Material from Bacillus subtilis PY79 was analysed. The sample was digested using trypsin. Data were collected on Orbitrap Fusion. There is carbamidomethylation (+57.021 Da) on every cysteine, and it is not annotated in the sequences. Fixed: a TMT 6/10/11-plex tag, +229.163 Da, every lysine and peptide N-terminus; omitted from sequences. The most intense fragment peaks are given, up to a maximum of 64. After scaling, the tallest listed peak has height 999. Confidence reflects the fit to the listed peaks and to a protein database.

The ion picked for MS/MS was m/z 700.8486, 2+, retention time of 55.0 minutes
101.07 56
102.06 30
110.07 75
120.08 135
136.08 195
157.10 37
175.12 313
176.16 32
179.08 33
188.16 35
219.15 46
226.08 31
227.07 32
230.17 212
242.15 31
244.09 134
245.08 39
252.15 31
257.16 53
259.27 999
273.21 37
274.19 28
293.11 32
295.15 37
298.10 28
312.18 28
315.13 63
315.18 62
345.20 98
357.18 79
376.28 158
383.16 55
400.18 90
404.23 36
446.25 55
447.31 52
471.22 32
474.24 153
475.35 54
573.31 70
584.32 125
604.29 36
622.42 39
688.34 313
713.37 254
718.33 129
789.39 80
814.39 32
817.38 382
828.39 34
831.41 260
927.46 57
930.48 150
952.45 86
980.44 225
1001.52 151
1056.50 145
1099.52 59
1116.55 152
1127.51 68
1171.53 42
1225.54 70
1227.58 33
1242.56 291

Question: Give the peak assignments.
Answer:
| m/z | ion |
|---|---|
| 175.12 | y1 +R |
| 274.19 | y2 +V |
| 584.32 | y4 +YF |
| 713.37 | y5 +E |
| 828.39 | y6 +D |
| 927.46 | y7 +V |
| 1056.50 | y8 +E |
| 345.20 | b1 +D |
| 474.24 | b2 +E |
| 573.31 | b3 +V |
| 688.34 | b4 +D |
| 817.38 | b5 +E |
| 980.44 | b6 +Y |
| 1127.51 | b7 +F |
| 257.16 | y2-NH3 |
| 404.23 | y3-NH3 |
| 446.25 | a2 |
| 789.39 | a5 |
| 952.45 | a6 |
| 1099.52 | a7 |
| 227.07 | internal DE-H2O |
| 245.08 | internal DE |
| 293.11 | internal EY |
| 102.06 | immonium E |
| 120.08 | immonium F |
| 136.08 | immonium Y |
| 230.17 | cleaved tag |

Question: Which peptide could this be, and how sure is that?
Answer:
* DEVDEYFVR | confident